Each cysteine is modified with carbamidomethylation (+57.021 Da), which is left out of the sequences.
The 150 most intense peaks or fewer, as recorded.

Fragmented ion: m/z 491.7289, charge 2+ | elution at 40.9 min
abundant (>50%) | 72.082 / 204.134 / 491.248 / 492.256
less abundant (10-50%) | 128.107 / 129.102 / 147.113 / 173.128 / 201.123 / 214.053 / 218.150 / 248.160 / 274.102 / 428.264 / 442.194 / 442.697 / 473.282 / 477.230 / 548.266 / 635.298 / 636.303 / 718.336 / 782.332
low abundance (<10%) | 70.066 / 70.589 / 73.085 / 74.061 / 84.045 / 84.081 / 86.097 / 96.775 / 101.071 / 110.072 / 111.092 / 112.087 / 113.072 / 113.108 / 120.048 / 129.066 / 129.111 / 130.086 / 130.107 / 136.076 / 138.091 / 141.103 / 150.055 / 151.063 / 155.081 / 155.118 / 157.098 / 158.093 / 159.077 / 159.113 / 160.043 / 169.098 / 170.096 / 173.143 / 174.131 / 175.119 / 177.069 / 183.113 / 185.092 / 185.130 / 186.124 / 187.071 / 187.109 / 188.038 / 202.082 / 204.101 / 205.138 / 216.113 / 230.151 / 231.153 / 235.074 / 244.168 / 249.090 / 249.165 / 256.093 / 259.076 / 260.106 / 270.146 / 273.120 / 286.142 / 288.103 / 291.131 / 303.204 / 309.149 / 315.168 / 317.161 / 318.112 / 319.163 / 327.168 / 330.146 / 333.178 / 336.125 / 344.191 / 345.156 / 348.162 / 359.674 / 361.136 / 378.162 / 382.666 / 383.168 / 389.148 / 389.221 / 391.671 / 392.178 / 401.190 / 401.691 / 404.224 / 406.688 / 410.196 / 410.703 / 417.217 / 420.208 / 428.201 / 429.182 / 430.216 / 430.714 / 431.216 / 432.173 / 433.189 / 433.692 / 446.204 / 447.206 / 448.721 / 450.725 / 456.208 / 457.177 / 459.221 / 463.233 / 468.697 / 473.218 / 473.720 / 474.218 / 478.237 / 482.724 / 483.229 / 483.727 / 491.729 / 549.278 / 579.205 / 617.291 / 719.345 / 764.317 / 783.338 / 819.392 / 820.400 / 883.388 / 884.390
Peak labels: 72.082 is V immonium | 73.085 is V immonium isotope | 74.061 is T immonium | 84.081 is K-17 immonium | 101.071 is internal AG-28 | 129.066 is internal AG | 129.102 is y1-18 | 130.086 is y1-17 | 130.107 is y1-18 isotope | 147.113 is y1 | 159.077 is internal SA | 173.128 is a2 | 174.131 is a2 isotope | 183.113 is b2-18 | 186.124 is y2-18 | 187.109 is y2-17 | 201.123 is b2 | 204.134 is y2 | 205.138 is y2 isotope | 235.074 is internal M(+15.99)S | 249.090 is internal TM(+15.99) | 256.093 is internal GTD-18 | 274.102 is internal GTD | 309.149 is y7-18^2+ | 318.112 is internal TM(+15.99)S-18 | 319.163 is y3 | 330.146 is b3-18 | 336.125 is internal TM(+15.99)S | 348.162 is b3 | 359.674 is y8-64^2+ | 382.666 is y8-18^2+ | 383.168 is y8-18^2+ isotope | 391.671 is y8^2+ | 410.196 is y9-64^2+ | 420.208 is y4 | 433.189 is y9-18^2+ | 433.692 is y9-18^2+ isotope | 442.194 is y9^2+ | 442.697 is y9^2+ isotope | 459.221 is y5-18 | 477.230 is y5 | 478.237 is y5 isotope | 482.724 is parent-18^2+ | 483.229 is parent-18^2+ isotope | 483.727 is parent-18^2+ 2nd isotope | 491.729 is parent^2+ | 548.266 is y6 | 617.291 is y7-18 | 635.298 is y7 | 636.303 is y7 isotope | 718.336 is y8-64 | 719.345 is y8-64 isotope | 764.317 is y8-18 | 782.332 is y8 | 783.338 is y8 isotope | 883.388 is y9 | 884.390 is y9 isotope
Match: VTM(+15.99)SAGTDGK (99%)
Formula: C38H67N11O17S; Calculated monoisotopic mass: 981.4437 Da; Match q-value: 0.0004; Order not fixed by the main ion series: none

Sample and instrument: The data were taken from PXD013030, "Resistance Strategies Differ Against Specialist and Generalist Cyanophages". Sample details: organism: Synechococcus; treatment: cyanophage infection. Protein digestion was performed with trypsin. Recorded with HCD fragmentation (instrument: Q Exactive).